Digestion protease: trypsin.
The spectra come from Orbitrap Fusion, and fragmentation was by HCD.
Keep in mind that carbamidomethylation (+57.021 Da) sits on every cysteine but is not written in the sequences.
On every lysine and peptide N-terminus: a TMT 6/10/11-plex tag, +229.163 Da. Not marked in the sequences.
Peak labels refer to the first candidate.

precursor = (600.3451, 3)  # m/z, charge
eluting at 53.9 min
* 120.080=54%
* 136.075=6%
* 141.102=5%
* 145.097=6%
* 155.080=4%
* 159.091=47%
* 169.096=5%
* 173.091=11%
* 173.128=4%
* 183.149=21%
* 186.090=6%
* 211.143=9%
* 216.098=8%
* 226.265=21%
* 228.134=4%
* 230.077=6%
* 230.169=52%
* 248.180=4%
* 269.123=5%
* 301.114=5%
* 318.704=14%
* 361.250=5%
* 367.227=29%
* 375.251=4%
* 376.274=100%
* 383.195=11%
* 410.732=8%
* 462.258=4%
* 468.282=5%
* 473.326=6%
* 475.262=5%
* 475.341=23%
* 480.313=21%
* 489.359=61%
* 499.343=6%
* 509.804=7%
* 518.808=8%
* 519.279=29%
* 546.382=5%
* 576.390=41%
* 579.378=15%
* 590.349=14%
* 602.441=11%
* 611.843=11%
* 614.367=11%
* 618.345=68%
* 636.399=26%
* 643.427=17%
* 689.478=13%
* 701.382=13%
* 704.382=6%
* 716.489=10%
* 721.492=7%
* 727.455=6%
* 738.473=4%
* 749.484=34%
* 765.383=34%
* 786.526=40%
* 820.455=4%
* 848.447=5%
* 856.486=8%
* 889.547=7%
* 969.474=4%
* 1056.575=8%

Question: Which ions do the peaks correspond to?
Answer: imm(F) (120.080), tag ion (230.169), y1 (376.274), b2 (462.258), y2 (475.341), b3 (519.279), y3 (576.390), a4 (590.349), b4 (618.345), y4 (689.478), b5-64 (701.382), b5 (765.383), y5 (786.526), b6-64 (848.447)

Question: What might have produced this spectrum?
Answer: {"TMGVM[Oxidation]FTPLTVK": "high"}

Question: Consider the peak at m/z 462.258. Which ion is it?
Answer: That peak, m/z 462.258, is b2: the first 2 residues (TM), charge 1+.

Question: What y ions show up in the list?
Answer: y1, y2, y3, y4 and y5.

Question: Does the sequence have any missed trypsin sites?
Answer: There are none.